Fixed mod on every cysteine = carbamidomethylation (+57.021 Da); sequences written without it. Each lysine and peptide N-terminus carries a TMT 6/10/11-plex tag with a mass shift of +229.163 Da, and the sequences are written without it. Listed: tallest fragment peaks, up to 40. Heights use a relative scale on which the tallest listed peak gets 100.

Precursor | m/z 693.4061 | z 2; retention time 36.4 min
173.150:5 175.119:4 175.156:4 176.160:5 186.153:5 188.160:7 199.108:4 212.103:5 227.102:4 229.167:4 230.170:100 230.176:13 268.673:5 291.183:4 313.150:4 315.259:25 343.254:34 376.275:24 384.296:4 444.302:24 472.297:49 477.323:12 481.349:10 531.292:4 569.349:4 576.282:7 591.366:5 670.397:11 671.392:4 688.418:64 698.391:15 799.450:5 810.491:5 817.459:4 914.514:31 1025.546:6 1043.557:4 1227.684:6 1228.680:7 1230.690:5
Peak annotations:
- 376.275: y1
- 477.323: y2
- 591.366: y3
- 688.418: y4
- 817.459: y5
- 914.514: y6
- 1043.557: y7
- 343.254: b1
- 472.297: b2
- 569.349: b3
- 698.391: b4
- 671.392: y4-NH3
- 799.450: y5-H2O
- 1025.546: y7-H2O
- 315.259: a1
- 444.302: a2
- 670.397: a4
- 199.108: int(EP-CO)
- 212.103: int(PN)
- 227.102: int(EP)
- 313.150: int(PNT)
- 230.170: intact tag
Top hit: LEPEPNTK (99%)
PTMs: only the fixed ones | Molecular formula: C56[13C]8H106N12[15N]2O19 | Theoretical neutral mass: 1384.7968 Da | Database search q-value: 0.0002 | From protein: Syntaxin-18 (STX18, Q9P2W9) | Residues: 169-176 | Species: Homo sapiens | Neutral mass: 1384.798 Da | Order not fixed by the main ion series: none

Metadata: The specimen is from Homo sapiens. Conditions of this sample: run type: fraction series; material: cells; fraction: 3. Peptides were produced with trypsin as the protease. Which instrument and fragmentation? Q Exactive HF and HCD.